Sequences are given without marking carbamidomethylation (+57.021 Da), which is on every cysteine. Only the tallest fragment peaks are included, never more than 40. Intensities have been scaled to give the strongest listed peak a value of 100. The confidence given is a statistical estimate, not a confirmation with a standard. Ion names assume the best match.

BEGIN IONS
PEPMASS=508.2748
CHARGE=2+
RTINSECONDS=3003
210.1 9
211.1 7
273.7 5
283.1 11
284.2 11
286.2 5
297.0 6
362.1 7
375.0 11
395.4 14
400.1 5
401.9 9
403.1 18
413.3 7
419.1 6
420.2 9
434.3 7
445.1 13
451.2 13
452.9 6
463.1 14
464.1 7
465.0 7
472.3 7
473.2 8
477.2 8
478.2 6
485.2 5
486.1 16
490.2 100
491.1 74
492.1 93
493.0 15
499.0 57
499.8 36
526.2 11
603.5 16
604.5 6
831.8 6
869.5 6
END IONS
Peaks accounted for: y4 362.1; y5 490.2; y6 603.5; y9++ 451.2; b4 413.3; b5 526.2; b9 869.5; y5-H2O 472.3; y5-NH3 473.2; precursor-H2O++ 499.0; y6 iso1 604.5
Interpretation: [+27.9949]-SPSLLQSGAK
Match probability: 80%
Lower-ranked matches: SPS[+27.9949]LLQSGAK, 5%
Positional isomers that this scan does not fully resolve.
Source protein: Myb-binding protein 1A (MYBBP1A, Q9BQG0) | Organism: Homo sapiens

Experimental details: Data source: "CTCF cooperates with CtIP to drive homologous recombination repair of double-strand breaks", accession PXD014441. This one is from Homo sapiens. Experimental condition: strain: HEK293T; material: cells; genotype: transient expression of SFB-tagged CTCF; treatment: untreated; dose: 0 Gy; extract: SFB tandem affinity pull-down (streptavidin, S-protein), in-gel trypsin digest. Proteins were proteolysed with trypsin. Fragmentation by CID; spectra measured on Orbitrap Fusion Lumos. Fragments were measured at unit resolution, so match them within 0.5 m/z.